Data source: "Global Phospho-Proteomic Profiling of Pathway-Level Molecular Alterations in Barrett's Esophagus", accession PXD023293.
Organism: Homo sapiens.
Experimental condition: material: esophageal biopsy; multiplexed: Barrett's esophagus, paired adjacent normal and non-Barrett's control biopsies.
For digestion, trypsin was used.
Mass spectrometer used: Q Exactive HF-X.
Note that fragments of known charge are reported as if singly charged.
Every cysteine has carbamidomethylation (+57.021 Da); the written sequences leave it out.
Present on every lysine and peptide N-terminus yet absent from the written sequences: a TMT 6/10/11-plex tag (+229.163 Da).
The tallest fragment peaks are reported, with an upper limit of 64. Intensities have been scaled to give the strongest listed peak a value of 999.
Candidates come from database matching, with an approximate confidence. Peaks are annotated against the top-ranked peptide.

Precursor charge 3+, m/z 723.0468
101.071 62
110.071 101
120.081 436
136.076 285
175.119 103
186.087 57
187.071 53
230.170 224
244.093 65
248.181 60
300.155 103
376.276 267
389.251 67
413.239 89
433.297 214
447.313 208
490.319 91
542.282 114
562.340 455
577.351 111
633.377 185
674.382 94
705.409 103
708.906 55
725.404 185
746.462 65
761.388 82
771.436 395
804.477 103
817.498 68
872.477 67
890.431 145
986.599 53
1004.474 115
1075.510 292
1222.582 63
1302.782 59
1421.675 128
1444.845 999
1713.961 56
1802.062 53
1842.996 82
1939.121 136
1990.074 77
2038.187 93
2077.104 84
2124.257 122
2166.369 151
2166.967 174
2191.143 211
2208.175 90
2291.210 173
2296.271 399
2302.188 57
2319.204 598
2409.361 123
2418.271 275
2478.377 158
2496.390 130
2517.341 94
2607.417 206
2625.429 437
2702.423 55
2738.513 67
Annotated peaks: 101.071 = imm(Q), 120.081 = imm(F), 230.170 = whole tag, 376.276 = y(1), 433.297 = y(2), 562.340 = y(3), 633.377 = y(4), 746.462 = y(5), 761.388 = b(5), 817.498 = y(6), 890.431 = b(6), 1004.474 = b(7), 1075.510 = b(8), 1222.582 = b(9), 1421.675 = b(11)
Top hit: SSDEIENAFQALAEGK (almost certain)
Mods: only the fixed ones
Bonds covered: 11 of 15
Protein: Spectrin alpha chain, erythrocytic 1 (SPTA1, P02549)
Protein's organism: Homo sapiens
Order not fixed by the main ion series: S1-I5